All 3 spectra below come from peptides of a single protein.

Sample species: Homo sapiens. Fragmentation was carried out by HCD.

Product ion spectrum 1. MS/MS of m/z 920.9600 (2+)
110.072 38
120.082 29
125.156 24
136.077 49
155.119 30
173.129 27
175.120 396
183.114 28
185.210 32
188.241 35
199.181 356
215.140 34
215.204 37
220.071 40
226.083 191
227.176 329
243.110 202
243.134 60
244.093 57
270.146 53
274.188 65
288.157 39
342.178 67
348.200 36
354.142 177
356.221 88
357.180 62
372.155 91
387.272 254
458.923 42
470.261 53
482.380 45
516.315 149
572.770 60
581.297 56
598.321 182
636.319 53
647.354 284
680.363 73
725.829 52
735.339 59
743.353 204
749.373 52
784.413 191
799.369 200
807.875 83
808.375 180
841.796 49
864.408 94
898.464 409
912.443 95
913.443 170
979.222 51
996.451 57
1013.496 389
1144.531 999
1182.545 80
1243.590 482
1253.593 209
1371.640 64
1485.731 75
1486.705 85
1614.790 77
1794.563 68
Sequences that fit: {"ILENQVMDNHMELVR": 0.99}
Interpreted peaks: 110.072 = imm H; 175.120 = y1; 199.181 = a2; 215.140 = LE-CO internal; 226.083 = EN-H2O internal; 227.176 = b2; 243.110 = NQ internal; 243.134 = LE internal; 244.093 = EN internal; 274.188 = y2; 342.178 = NQV internal; 354.142 = ENQ-H2O internal; 356.221 = b3; 357.180 = LEN internal; 372.155 = ENQ internal; 387.272 = y3; 470.261 = b4; 516.315 = y4; 572.770 = y9^2; 581.297 = b5-NH3; 598.321 = b5; 647.354 = y5; 680.363 = b6-NH3; 743.353 = y12^2; 784.413 = y6; 799.369 = y13-NH3^2; 807.875 = y13^2; 864.408 = y14^2; 898.464 = y7; 912.443 = precursor-NH3^2; 996.451 = y8-NH3; 1013.496 = y8; 1144.531 = y9; 1243.590 = y10; 1371.640 = y11

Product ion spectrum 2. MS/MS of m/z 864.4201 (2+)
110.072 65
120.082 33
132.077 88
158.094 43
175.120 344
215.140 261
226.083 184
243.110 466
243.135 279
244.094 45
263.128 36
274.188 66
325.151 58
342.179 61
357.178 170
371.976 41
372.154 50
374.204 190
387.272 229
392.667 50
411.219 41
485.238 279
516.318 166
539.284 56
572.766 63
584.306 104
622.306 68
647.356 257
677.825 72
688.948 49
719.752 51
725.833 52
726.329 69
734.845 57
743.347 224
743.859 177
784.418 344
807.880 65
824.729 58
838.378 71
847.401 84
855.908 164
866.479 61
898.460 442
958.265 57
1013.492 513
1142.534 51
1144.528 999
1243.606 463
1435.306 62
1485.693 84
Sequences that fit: {"LENQVMDNHMELVR": 0.99}
Interpreted peaks: 110.072 = imm H; 158.094 = y1-NH3; 175.120 = y1; 215.140 = a2; 226.083 = EN-H2O internal; 243.110 = NQ internal; 243.135 = b2; 244.094 = EN internal; 274.188 = y2; 342.179 = NQV internal; 357.178 = b3; 372.154 = ENQ internal; 387.272 = y3; 485.238 = b4; 516.318 = y4; 572.766 = y9^2; 584.306 = b5; 622.306 = y10^2; 647.356 = y5; 677.825 = y11-NH3^2; 734.845 = y12-NH3^2; 743.347 = y12^2; 784.418 = y6; 807.880 = y13^2; 855.908 = precursor-NH3^2; 898.460 = y7; 1013.492 = y8; 1144.528 = y9; 1243.606 = y10; 1485.693 = y12

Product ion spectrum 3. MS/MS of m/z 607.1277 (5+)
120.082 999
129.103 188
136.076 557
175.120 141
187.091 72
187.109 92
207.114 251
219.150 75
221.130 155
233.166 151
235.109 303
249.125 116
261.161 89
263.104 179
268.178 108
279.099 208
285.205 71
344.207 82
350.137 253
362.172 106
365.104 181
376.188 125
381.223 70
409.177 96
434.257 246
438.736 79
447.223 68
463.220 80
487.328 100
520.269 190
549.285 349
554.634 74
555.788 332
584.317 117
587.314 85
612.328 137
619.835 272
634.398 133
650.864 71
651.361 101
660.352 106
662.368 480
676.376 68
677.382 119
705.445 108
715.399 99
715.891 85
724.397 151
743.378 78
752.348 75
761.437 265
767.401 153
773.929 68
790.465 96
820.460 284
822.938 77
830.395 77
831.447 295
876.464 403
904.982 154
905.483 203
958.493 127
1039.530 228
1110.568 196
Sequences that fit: {"KRPWFAGDKITFVDFLAYDVLDMKR": 0.99}
Interpreted peaks: 120.082 = imm F; 136.076 = imm Y; 175.120 = y1; 207.114 = AY-CO internal; 221.130 = TF-CO internal; 233.166 = FL-CO internal; 235.109 = AY internal; 249.125 = TF internal; 261.161 = FL internal; 263.104 = DF internal; 268.178 = b2-NH3; 279.099 = YD internal; 285.205 = b2; 350.137 = AYD internal; 362.172 = FVD internal; 376.188 = DFL internal; 381.223 = y6^2; 434.257 = y3; 438.736 = y7^2; 447.223 = DFLA internal; 463.220 = TFVD internal; 520.269 = y8^2; 549.285 = y4; 554.634 = b14^3; 555.788 = y9^2; 587.314 = RPWF internal; 612.328 = y10^2; 650.864 = b11^2; 651.361 = b11^2 isotope; 662.368 = y5; 715.891 = b12-NH3^2; 724.397 = b12^2; 743.378 = y12^2; 761.437 = y6; 773.929 = b13^2; 822.938 = b14-NH3^2; 831.447 = b14^2; 876.464 = y7; 904.982 = b15^2; 905.483 = b15^2 isotope; 958.493 = b8; 1039.530 = y8; 1110.568 = y9

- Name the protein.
  Glutathione S-transferase Mu 5 (GSTM5, P46439).

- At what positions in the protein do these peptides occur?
  ILENQVMDNHMELVR (99-113), LENQVMDNHMELVR (100-113), KRPWFAGDKITFVDFLAYDVLDMKR (144-168).

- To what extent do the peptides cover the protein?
  Coverage: 40 of 218 residues, 18%.